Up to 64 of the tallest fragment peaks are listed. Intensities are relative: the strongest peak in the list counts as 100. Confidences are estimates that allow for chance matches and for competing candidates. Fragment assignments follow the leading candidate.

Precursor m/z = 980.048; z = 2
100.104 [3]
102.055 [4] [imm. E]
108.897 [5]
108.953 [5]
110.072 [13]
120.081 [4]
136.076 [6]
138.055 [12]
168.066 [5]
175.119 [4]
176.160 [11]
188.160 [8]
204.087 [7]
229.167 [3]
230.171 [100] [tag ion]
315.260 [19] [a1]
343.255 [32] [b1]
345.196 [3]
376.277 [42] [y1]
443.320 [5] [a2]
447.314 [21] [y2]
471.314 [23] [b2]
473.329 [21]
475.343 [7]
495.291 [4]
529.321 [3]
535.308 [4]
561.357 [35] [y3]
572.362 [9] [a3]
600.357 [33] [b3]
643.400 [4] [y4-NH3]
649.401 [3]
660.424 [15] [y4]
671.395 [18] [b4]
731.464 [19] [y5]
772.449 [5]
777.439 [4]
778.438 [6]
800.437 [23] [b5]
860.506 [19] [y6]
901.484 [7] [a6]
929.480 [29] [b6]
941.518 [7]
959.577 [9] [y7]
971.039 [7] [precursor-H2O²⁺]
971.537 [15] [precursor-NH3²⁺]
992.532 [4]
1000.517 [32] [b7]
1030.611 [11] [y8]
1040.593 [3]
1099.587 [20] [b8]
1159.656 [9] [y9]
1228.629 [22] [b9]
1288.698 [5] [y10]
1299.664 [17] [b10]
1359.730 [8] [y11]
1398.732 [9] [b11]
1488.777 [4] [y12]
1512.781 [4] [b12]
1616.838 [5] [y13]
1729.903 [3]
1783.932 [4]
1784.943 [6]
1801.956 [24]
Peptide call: (tmt)-LQEAEEAVEAVNAK(tmt)
Est. probability: 99%
Intensity explained: 76% | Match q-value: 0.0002 | Protein's organism: Homo sapiens | Stretches of unproven order: none

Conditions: organism=Homo sapiens. Synovial tissue lysed in SDT buffer (SDS, Tris, DTT), trypsin digestion, TMT labelling, high pH reversed-phase fractionation into fractions, LC-MS/MS on Q Exactive. The sample: run type: fraction series; material: synovial tissue; mixed groups: rheumatoid arthritis pools and osteoarthritis pools; extract: high pH reversed-phase peptide fraction. Digestion: trypsin. Precursors were fragmented using HCD; instrument: Q Exactive.